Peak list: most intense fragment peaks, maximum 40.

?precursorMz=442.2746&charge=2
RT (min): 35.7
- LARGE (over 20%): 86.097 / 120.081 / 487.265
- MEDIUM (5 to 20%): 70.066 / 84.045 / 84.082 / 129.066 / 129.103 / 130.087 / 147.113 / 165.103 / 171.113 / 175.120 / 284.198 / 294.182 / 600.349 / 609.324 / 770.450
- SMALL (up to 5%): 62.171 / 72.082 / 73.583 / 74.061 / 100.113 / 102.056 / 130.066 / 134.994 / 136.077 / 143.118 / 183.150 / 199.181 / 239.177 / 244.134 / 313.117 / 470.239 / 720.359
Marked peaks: y1 = 175.12, y4 = 487.27, y4^2 = 244.13, y5 = 600.35, y7 = 770.45, b2 = 171.11, b3 = 284.20, y4-17 = 470.24, a2 = 143.12, imm(P) = 70.07, imm(T) = 74.06, imm(L/I) = 86.10
Plausible peptides:
  LGILPNTR	very strong, 98%
PTMs: none | Elemental formula: C39H70N12O11 | Protein match: Tryptophan 2,3-dioxygenase (tdo, Q55DB4) | Measured neutral mass: 882.535 Da | Order not fixed by the main ion series: P5-T7

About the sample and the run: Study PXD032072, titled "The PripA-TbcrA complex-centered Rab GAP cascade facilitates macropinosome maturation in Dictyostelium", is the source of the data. Source organism: Dictyostelium discoideum. The study identifies the PripA-TbcrA complex acting as a Rab GAP cascade during macropinosome maturation in Dictyostelium. Proteins bound to PripA-GFP were pulled down with anti-GFP beads, separated by SDS-PAGE, and each lane was cut into three slices for LC-MS/MS. Anti-GFP immunoprecipitation from cell lysates, SDS-PAGE, lane cut into three slices, in-gel trypsin digestion; Easy-nLC1000 C18 120 min gradient, Q Exactive top-15 DDA HCD. Protease for the digest: trypsin. Mass spectrometer: Q Exactive. Fragmentation method: HCD.